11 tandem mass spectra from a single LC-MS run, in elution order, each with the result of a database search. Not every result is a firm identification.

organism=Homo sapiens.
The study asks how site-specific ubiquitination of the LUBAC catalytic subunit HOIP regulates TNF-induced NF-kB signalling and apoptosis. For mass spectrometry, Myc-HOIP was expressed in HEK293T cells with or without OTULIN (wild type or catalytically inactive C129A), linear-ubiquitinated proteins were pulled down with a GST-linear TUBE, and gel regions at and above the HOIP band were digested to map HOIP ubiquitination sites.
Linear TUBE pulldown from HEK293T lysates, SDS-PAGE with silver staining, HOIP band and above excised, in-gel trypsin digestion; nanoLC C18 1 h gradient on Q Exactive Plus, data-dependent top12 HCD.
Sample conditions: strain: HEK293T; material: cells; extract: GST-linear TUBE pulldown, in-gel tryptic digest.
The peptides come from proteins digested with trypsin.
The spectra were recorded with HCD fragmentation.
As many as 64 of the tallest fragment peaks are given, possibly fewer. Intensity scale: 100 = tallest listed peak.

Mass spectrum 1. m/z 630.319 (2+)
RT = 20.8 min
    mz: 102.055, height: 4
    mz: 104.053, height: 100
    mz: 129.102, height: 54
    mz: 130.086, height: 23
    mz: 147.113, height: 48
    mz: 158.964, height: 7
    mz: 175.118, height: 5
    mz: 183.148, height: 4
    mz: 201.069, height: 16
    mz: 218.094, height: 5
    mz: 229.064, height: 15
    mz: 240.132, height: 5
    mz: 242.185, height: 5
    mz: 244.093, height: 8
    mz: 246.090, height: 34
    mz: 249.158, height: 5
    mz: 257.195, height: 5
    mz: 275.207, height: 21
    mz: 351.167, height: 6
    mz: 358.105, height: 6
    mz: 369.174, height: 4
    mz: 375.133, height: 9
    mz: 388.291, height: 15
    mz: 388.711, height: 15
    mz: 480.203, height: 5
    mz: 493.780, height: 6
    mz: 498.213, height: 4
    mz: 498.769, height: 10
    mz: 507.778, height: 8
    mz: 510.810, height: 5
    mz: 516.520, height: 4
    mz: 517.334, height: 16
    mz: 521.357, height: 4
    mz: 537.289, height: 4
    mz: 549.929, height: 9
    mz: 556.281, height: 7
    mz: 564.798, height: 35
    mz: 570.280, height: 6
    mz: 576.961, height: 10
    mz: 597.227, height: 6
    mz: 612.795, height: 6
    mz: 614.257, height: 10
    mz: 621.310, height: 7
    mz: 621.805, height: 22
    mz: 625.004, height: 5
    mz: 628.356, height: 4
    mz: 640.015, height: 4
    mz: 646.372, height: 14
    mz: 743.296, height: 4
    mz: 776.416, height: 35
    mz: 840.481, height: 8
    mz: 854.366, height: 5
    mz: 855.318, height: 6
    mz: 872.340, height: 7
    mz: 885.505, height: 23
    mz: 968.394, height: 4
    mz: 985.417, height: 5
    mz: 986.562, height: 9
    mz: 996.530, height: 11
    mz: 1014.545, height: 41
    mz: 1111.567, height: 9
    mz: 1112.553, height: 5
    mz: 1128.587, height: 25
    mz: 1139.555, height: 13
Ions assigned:
y1 +K: 147.113
y2 +K: 275.207
y3 +L: 388.291
y4 +E: 517.334
y5 +E: 646.372
y7 +E(-18.01)K: 885.505
y8 +E: 1014.545
y8^2: 507.778
y9 +N: 1128.587
y9^2: 564.798
b2 +MN: 246.090
b3 +E: 375.133
b5 +E(-18.01)K: 614.257
b6 +E: 743.296
b7 +E: 872.340
y1-H2O: 129.102
y1-NH3: 130.086
y2-H2O: 257.195
y8-H2O: 996.530
y8-H2O^2: 498.769
y9-NH3: 1111.567
y9-NH3^2: 556.281
b2-NH3: 229.064
b3-NH3: 358.105
b5-NH3: 597.227
b7-NH3: 855.318
b8-NH3: 968.394
a2: 218.094
parent-H2O^2: 621.310
parent-NH3^2: 621.805
internal-E(-18.01)K: 240.132
internal-LK: 242.185
internal-NE: 244.093
internal-EE(-18.01)K-H2O: 351.167
internal-EE(-18.01)K: 369.174
Imm-E: 102.055
Imm-M: 104.053
Putative IDs: {"MNEE(-18.01)KEELKK": "85%"}

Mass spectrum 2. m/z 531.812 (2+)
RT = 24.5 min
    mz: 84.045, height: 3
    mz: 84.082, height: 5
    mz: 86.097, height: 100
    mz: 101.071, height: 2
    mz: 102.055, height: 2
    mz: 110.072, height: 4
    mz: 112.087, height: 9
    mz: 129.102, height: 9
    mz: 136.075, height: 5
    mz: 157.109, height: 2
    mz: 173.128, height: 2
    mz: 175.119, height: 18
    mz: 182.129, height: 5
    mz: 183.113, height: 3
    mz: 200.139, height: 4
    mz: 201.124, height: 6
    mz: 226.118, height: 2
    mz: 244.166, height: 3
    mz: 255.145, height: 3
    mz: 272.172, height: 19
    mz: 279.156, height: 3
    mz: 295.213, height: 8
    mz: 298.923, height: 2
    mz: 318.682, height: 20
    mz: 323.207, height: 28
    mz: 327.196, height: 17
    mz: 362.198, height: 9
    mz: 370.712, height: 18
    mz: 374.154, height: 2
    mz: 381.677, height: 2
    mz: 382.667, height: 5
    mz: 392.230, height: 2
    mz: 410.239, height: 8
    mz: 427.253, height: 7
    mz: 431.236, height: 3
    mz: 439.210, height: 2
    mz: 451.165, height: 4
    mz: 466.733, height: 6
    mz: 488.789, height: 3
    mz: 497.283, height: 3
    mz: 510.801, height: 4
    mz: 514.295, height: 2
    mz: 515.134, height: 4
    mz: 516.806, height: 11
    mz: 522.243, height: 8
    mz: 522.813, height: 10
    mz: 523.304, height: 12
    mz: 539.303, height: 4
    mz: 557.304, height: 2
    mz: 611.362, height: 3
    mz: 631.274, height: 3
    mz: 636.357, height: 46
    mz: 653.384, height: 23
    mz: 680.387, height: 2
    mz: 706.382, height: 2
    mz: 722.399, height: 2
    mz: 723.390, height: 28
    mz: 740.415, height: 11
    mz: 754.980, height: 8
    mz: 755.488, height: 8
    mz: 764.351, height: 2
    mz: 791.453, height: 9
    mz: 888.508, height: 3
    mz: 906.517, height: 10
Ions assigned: no assignments
Putative IDs: unidentified

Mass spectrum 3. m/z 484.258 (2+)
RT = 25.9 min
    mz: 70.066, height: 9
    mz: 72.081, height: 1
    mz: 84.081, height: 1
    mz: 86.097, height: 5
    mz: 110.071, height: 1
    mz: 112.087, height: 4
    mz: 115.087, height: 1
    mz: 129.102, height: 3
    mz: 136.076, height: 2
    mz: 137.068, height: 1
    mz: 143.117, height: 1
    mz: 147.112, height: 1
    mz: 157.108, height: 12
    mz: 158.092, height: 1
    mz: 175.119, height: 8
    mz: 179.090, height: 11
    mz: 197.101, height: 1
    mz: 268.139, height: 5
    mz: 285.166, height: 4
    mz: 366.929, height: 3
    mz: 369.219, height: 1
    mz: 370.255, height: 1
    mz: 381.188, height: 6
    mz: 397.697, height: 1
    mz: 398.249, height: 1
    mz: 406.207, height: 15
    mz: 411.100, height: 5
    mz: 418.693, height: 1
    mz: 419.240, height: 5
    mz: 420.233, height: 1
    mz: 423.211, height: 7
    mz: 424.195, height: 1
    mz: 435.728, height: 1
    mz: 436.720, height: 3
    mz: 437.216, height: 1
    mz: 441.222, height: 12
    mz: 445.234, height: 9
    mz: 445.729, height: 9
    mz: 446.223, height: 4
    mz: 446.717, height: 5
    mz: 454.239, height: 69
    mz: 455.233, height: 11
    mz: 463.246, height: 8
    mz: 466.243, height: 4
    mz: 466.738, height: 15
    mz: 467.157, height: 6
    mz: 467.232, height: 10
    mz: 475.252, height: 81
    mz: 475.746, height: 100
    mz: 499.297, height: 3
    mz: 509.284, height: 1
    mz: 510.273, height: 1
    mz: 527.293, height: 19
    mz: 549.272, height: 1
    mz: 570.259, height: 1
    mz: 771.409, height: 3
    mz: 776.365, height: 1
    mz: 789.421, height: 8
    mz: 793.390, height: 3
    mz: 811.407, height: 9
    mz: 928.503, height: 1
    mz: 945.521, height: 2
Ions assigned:
y1 +R: 175.119
y3 +PF: 419.240
y4 +E(+21.98): 570.259
y6^2 +RL: 420.233
b2 +QR: 285.166
b3 +L: 398.249
b4 +E(+21.98): 549.272
b6 +PF: 793.390
y1-H2O: 157.108
y1-NH3: 158.092
b2-NH3: 268.139
b6-NH3: 776.365
a3: 370.255
parent-H2O^2: 475.252
parent-NH3^2: 475.746
Imm-P: 70.066
Imm-L/I: 86.097
Imm-R-NH3: 112.087
Putative IDs: {"QRLEPFR and a sodium ion in place of a proton (+21.982 Da), position not fixed by the fragments": "55%"}

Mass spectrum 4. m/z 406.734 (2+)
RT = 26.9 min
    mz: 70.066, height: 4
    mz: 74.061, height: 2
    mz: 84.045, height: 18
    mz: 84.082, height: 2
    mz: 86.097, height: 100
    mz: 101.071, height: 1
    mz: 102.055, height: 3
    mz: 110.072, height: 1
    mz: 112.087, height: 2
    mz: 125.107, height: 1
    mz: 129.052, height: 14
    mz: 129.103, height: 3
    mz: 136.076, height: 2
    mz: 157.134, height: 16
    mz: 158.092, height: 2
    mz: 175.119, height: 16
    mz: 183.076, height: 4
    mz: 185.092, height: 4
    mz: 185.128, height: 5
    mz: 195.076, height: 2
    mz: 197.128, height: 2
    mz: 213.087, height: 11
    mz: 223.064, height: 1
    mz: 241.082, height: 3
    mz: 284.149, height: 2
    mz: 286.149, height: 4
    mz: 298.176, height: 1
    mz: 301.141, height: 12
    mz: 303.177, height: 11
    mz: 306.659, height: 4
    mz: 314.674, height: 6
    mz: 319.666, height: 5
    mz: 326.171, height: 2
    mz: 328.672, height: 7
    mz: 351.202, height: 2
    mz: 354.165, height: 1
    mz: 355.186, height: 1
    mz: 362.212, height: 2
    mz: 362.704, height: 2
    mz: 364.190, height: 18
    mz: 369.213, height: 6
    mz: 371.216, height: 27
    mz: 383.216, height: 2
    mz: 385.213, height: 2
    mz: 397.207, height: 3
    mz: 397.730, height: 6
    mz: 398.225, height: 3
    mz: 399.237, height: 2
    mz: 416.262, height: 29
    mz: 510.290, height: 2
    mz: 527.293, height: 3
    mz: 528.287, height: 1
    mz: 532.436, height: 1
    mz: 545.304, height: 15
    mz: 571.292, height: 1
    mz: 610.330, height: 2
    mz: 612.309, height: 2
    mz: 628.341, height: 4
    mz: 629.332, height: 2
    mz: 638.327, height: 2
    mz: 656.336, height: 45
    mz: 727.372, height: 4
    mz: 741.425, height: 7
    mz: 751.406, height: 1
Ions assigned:
y1 +R: 175.119
y2 +Q: 303.177
y3 +L: 416.262
y4 +E: 545.304
y5 +T(-18.01): 628.341
y5^2: 314.674
y6 +L: 741.425
y6^2: 371.216
b2 +AL: 185.128
b4 +T(-18.01)E: 397.207
b5 +L: 510.290
y1-NH3: 158.092
y2-NH3: 286.149
y3-NH3: 399.237
y4-H2O: 527.293
y5-H2O: 610.330
y6-H2O^2: 362.212
y6-NH3^2: 362.704
a2: 157.134
a4: 369.213
parent-H2O^2: 397.730
parent-NH3^2: 398.225
internal-T(-18.01)E-CO: 185.092
internal-T(-18.01)E-H2O: 195.076
internal-LT(-18.01): 197.128
internal-T(-18.01)E: 213.087
internal-LT(-18.01)E: 326.171
Imm-E-H2O: 84.045
Imm-L/I: 86.097
Imm-Q: 101.071
Imm-E: 102.055
Imm-R-NH3: 112.087
Putative IDs: {"ALT(-18.01)ELQR": "85%"}

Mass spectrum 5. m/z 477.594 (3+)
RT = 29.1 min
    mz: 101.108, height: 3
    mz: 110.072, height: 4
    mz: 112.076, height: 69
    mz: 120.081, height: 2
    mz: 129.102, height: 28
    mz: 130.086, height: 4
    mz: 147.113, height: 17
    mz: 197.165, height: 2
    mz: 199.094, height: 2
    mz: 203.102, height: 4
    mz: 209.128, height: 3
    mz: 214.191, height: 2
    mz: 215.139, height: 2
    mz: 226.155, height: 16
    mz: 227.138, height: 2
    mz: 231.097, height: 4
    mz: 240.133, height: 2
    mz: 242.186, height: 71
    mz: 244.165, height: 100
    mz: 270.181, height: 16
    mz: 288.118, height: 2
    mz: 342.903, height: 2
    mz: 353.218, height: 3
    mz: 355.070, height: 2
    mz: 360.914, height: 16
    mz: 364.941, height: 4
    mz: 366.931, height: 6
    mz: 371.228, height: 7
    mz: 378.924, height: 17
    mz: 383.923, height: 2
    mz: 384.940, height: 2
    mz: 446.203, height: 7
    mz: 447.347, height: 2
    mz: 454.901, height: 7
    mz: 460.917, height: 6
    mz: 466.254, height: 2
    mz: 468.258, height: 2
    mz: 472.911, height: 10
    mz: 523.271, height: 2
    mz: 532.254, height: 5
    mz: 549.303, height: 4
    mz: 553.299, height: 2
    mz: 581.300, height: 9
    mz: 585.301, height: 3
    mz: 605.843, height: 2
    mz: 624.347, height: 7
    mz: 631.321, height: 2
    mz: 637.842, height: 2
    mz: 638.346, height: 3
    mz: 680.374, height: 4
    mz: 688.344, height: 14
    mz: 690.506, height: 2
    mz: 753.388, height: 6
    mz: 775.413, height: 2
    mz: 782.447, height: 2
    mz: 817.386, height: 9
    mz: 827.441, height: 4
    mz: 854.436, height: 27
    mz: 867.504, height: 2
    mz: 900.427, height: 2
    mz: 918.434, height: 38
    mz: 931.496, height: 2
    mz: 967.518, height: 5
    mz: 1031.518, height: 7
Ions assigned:
y1 +K: 147.113
y2 +P: 244.165
y6: 775.413
y8 +GV: 931.496
y8^2: 466.254
y10^2 +TE: 581.300
y11^2 +L: 637.842
b2 +K(+27.99)L: 270.181
b3 +T: 371.228
y1-NH3: 130.086
y2-H2O: 226.155
y2-NH3: 227.138
y8-CH4SO: 867.504
y10-CH4SO^2: 549.303
y11-CH4SO^2: 605.843
b3-H2O: 353.218
b6-H2O: 638.346
b10-H2O^2: 585.301
a1: 129.102
a2: 242.186
internal-TE-CO: 203.102
internal-LT: 215.139
internal-TE: 231.097
internal-TEG: 288.118
internal-LM(+15.99)RD: 532.254
Imm-K: 101.108
Putative IDs: {"K(+27.99)LTEGVLM(+15.99)RDPK": "90%"}

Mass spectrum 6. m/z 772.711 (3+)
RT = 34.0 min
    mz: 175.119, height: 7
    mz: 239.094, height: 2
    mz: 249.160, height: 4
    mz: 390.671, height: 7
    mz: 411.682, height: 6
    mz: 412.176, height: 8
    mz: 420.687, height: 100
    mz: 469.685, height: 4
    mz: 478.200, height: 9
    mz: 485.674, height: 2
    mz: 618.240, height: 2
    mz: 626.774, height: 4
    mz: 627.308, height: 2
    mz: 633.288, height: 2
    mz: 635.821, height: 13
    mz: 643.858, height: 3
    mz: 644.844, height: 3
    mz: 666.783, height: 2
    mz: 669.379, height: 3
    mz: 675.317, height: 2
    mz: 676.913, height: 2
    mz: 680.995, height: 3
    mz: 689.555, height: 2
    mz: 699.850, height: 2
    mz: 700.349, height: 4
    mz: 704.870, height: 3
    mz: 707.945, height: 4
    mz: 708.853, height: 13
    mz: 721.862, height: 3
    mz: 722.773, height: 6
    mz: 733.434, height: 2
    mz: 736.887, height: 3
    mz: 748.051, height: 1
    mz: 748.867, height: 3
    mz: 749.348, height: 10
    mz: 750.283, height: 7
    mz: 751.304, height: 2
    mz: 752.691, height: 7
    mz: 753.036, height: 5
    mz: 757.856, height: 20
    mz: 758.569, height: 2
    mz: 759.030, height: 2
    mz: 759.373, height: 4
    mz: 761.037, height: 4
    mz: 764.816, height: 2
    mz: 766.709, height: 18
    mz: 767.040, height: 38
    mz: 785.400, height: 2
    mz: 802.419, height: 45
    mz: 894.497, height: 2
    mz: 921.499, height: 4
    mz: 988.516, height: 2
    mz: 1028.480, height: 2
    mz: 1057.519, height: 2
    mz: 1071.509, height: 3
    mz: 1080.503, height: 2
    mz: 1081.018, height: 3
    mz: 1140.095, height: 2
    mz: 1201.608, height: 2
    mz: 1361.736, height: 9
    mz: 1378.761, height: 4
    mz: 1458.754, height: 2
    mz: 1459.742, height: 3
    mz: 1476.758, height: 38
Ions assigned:
y1 +R: 175.119
y7: 802.419
y8^2 +D(+37.95): 478.200
b5: 669.379
b7 +PQ: 894.497
b12: 1361.736
b13^2 +D(+37.95): 757.856
b19^2: 1071.509
y7-NH3: 785.400
y8-NH3^2: 469.685
b13-NH3^2: 749.348
a2: 249.160
parent-H2O^3: 766.709
parent-NH3^3: 767.040
Putative IDs: {"YLHVRPQPLAGEDPPAYQAR, carrying a calcium ion in place of two protons (+37.947 Da) at an undetermined site": "40%"}

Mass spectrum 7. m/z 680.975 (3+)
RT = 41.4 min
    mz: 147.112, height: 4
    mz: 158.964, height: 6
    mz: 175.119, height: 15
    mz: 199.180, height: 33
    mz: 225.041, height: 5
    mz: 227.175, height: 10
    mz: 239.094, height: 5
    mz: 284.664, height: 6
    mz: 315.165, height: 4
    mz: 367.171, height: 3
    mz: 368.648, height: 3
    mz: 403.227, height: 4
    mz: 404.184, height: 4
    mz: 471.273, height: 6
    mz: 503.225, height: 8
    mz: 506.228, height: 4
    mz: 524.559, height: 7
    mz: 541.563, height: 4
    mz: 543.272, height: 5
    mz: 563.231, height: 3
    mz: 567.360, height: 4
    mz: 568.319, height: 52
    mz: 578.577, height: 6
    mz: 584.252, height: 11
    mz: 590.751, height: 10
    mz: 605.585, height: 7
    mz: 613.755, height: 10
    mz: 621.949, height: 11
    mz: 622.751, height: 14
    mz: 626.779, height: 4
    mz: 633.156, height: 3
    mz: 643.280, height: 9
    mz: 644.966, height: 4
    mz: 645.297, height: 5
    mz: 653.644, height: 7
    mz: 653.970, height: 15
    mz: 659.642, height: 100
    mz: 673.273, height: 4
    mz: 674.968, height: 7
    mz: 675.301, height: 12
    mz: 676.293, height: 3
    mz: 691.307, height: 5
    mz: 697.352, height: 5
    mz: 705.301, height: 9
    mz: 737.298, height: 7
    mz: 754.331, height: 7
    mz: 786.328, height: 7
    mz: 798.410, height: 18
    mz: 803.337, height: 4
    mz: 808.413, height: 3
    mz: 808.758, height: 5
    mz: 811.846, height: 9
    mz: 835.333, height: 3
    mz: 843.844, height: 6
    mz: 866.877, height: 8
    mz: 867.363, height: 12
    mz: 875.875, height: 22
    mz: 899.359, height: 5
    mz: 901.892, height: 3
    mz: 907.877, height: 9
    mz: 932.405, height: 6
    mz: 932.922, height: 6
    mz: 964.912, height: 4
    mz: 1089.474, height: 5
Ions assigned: no assignments
Putative IDs: no peptide assigned

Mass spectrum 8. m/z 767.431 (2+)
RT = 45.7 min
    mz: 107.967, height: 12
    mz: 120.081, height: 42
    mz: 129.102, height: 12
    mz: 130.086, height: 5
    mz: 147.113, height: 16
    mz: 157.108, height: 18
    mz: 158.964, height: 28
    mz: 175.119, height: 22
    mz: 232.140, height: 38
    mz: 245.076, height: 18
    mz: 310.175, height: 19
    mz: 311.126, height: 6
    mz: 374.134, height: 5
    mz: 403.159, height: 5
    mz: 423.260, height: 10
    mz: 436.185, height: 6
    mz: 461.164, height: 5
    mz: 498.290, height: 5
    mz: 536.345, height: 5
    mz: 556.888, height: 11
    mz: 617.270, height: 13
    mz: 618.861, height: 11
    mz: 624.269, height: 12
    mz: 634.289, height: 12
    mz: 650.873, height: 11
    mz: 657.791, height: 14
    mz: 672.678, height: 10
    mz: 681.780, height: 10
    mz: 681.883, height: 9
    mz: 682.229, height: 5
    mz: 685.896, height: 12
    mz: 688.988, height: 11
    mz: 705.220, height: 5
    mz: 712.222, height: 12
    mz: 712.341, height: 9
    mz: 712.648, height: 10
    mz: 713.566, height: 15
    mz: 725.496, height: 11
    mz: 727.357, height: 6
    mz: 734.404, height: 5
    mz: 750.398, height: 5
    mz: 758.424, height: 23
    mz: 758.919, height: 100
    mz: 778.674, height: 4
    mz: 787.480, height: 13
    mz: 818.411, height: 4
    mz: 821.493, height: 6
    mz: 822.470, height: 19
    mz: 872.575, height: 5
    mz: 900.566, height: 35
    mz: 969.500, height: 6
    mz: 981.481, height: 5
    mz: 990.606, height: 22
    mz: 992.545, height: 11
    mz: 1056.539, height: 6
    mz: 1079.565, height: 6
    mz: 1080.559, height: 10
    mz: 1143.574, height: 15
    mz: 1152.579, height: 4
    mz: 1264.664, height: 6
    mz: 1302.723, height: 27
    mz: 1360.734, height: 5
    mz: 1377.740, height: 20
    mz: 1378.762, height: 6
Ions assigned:
y1 +R: 175.119
y2 +G: 232.140
y5 +PSW(+31.99): 634.289
y7 +AL: 818.411
y8 +Y: 981.481
y9 +V: 1080.559
y11 +LA: 1264.664
y12 +L: 1377.740
b7: 787.480
b8 +L: 900.566
b11 +PSW(+31.99): 1302.723
y1-H2O: 157.108
y5-NH3: 617.270
y12-NH3: 1360.734
a8: 872.575
parent-H2O^2: 758.424
parent-NH3^2: 758.919
internal-PSW(+31.99): 403.159
Putative IDs: {"RLLAVYALPSW(+31.99)GR": "85%"}

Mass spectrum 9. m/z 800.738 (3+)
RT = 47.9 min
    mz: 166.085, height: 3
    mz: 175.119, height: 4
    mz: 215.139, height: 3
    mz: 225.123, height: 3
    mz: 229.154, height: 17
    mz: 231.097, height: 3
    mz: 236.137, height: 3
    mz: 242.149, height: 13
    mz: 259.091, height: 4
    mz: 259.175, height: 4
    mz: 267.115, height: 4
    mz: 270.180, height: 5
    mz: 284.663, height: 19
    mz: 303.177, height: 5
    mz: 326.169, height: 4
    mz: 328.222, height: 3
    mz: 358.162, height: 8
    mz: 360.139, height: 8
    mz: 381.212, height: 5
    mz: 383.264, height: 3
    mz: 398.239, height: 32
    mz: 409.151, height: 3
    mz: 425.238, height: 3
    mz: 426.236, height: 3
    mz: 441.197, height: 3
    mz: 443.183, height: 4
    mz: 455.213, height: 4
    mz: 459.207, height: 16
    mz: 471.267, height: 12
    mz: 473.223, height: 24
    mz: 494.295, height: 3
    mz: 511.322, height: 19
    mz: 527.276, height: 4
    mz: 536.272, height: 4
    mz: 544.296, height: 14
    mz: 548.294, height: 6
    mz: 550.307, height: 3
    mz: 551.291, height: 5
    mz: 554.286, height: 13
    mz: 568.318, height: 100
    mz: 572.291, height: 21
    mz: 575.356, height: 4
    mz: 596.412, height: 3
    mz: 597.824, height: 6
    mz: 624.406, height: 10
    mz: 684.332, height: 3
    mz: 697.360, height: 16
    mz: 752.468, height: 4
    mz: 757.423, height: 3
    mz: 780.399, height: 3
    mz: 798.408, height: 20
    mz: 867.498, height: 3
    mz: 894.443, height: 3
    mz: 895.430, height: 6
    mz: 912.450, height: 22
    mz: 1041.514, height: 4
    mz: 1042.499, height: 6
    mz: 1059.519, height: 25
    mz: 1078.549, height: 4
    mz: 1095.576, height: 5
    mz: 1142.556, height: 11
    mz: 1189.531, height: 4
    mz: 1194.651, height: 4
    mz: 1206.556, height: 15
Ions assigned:
y1 +R: 175.119
y3 +GA: 303.177
y5 +PA: 471.267
y5^2: 236.137
y6 +P: 568.318
y6^2: 284.663
y7 +E: 697.360
y8 +T: 798.408
y9 +N: 912.450
y10 +F: 1059.519
y11 +M(+15.99): 1206.556
b2 +LQ: 242.149
b3 +K(+27.99): 398.239
b4 +L: 511.322
b5 +L: 624.406
b6 +Q: 752.468
b7 +D: 867.498
b9 +NN: 1095.576
b9^2: 548.294
b10 +V: 1194.651
b10^2: 597.824
y6-NH3: 551.291
y8-H2O: 780.399
y9-H2O: 894.443
y9-NH3: 895.430
y10-H2O: 1041.514
y10-NH3: 1042.499
y11-CH4SO: 1142.556
y11-NH3: 1189.531
b2-NH3: 225.123
b3-NH3: 381.212
b4-NH3: 494.295
b9-NH3: 1078.549
a5: 596.412
internal-TE: 231.097
internal-K(+27.99)L: 270.180
internal-K(+27.99)LL: 383.264
internal-M(+15.99)FN: 409.151
Putative IDs: {"LQK(+27.99)LLQDNNVM(+15.99)FNTEPPAGAR": "90%"}

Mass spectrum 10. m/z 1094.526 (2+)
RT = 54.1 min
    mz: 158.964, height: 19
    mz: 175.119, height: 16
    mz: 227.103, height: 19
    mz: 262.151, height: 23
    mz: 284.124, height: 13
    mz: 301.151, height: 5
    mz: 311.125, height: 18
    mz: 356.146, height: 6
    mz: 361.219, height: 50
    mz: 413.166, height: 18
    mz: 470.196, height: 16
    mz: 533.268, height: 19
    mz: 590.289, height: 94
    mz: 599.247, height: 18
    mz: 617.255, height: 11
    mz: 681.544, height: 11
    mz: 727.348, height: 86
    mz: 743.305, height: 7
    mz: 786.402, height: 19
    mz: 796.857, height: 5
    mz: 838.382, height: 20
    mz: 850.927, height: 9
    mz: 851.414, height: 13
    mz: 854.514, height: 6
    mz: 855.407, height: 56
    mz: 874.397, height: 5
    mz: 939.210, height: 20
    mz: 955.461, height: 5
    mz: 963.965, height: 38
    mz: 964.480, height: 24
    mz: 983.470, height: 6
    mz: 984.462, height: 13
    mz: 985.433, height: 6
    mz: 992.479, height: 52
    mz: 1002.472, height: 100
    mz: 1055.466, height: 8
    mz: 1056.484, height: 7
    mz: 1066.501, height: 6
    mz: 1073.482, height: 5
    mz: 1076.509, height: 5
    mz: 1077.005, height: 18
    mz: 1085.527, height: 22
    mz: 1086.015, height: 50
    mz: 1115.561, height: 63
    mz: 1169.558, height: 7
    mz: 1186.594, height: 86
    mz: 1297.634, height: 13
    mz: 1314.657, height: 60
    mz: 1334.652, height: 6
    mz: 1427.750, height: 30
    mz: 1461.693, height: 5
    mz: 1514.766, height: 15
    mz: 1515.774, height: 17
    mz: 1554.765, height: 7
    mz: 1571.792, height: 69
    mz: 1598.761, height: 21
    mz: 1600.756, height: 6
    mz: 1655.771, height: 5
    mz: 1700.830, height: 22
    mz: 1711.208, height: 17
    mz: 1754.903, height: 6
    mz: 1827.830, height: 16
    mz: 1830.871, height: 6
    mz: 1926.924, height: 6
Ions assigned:
y1 +R: 175.119
y2 +S: 262.151
y3 +V: 361.219
y5 +GD: 533.268
y6 +G: 590.289
y7 +H: 727.348
y8 +Q: 855.407
y10 +LF: 1115.561
y12 +QA: 1314.657
y13 +L: 1427.750
y14 +S: 1514.766
y15 +G: 1571.792
y15^2: 786.402
y16 +E: 1700.830
y16^2: 850.927
y19^2 +GPE: 992.479
b6: 617.255
b9 +GSL: 874.397
b11 +QA: 1073.482
b12 +L: 1186.594
b14 +FQ: 1461.693
b15 +H: 1598.761
b16 +G: 1655.771
b18 +GD: 1827.830
b19 +V: 1926.924
b19^2: 963.965
y8-NH3: 838.382
y9-H2O: 984.462
y12-NH3: 1297.634
y15-NH3: 1554.765
y18-NH3^2: 955.461
y19-H2O^2: 983.470
b5-H2O: 470.196
b6-H2O: 599.247
b8-H2O: 743.305
b10-NH3: 985.433
b11-H2O: 1055.466
b12-NH3: 1169.558
parent-H2O^2: 1085.527
parent-NH3^2: 1086.015
internal-PE: 227.103
internal-GPE: 284.124
internal-PEE: 356.146
internal-GPEE: 413.166
y14 13C: 1515.774
Putative IDs: {"GFGPEEGSLQALFQHGGDVSR": "99%"}

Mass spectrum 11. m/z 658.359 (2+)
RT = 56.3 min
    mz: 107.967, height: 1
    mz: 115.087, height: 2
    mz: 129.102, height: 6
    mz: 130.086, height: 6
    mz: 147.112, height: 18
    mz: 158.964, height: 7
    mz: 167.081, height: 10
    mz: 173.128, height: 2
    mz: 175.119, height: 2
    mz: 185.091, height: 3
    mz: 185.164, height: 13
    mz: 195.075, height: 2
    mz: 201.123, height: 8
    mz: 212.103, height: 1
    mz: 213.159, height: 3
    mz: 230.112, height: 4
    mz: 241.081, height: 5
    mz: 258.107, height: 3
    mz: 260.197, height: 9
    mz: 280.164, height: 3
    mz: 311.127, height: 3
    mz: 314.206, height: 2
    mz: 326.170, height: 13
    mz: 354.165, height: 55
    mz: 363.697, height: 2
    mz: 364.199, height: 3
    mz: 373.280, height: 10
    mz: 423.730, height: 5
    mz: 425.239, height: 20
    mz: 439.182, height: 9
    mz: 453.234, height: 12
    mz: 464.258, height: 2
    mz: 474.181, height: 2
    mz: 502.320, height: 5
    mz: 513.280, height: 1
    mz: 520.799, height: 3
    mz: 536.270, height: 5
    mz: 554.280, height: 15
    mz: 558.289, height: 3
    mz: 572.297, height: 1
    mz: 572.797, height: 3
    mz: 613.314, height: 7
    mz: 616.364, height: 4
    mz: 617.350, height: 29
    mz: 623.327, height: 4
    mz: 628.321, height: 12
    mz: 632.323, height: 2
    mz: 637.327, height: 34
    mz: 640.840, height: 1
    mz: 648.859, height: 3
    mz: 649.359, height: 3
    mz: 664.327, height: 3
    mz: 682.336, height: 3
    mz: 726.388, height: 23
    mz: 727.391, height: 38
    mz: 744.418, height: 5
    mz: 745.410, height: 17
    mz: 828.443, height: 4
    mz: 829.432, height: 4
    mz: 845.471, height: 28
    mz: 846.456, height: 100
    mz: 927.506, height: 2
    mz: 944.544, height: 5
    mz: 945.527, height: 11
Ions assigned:
y1 +K: 147.112
y2 +L: 260.197
y3 +L: 373.280
y4 +E: 502.320
y5 +N(+0.98): 617.350
y6 +Q: 745.410
y7 +T: 846.456
y7^2: 423.730
y8 +V: 945.527
b2 +QE: 258.107
y1-H2O: 129.102
y1-NH3: 130.086
y6-H2O: 727.391
y6-H2O^2: 364.199
y7-H2O: 828.443
y7-NH3: 829.432
y8-H2O: 927.506
y8-H2O^2: 464.258
y9-H2O^2: 520.799
b2-NH3: 241.081
b3-NH3: 354.165
b4-NH3: 453.234
b5-NH3: 554.280
b6-NH3: 682.336
a2: 230.112
parent-H2O^2: 649.359
internal-VT-CO: 173.128
internal-LV-CO: 185.164
internal-VT: 201.123
internal-LV: 213.159
internal-LVT: 314.206
internal-TQN(+0.98)E: 474.181
Putative IDs: {"QELVTQN(+0.98)ELLK": "85%", "QELVTQ(+0.98)NELLK": "10%"}
These differ only in where the modification sits.